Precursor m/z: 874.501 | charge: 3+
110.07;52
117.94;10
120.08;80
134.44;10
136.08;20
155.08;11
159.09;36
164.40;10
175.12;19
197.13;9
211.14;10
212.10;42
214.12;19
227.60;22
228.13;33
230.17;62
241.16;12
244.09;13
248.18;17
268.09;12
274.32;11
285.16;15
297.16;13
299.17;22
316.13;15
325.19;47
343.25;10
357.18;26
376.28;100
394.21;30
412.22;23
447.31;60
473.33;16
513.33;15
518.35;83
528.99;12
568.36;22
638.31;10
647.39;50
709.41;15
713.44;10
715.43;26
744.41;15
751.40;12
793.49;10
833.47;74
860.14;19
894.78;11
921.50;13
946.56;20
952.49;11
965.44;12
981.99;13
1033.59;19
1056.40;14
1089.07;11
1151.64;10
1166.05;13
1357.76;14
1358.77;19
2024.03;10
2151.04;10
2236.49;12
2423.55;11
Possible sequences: {"LNEIANLAVNVIPNLSLWEAAK(tmt)": "almost certain, 99%"}
Formula: C117[13C]4H198N29[15N]O34 | Calculated mass: 2620.4791 Da | Backbone bonds with an ion: 11 of 21 | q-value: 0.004 | Protein match: UDP-glucuronosyltransferase 2A3 (Ugt2a3, Q8BWQ1) | Neutral mass: 2620.481 Da
Interpreted peaks: imm(W) = 159.09, b2 = 228.13, cleaved tag = 230.17, internal AVN = 285.16, internal IAN = 299.17, internal IPN = 325.19, b3 = 357.18, y1 = 376.28, internal PNLS = 412.22, y2 = 447.31, y3 = 518.35, b6-NH3 = 638.31, y4 = 647.39, b7-NH3 = 751.40, y5 = 833.47, b9-NH3 = 921.50, y6 = 946.56, y7 = 1033.59, b11 = 1151.64, y10 = 1357.76, y10 isotope = 1358.77

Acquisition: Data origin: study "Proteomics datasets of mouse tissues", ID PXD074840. The sample is from Mus musculus. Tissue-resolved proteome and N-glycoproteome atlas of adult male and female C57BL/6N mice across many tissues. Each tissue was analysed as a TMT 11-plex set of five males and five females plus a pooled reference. Protease used: trypsin. Recorded with HCD fragmentation (instrument: Orbitrap Exploris 240).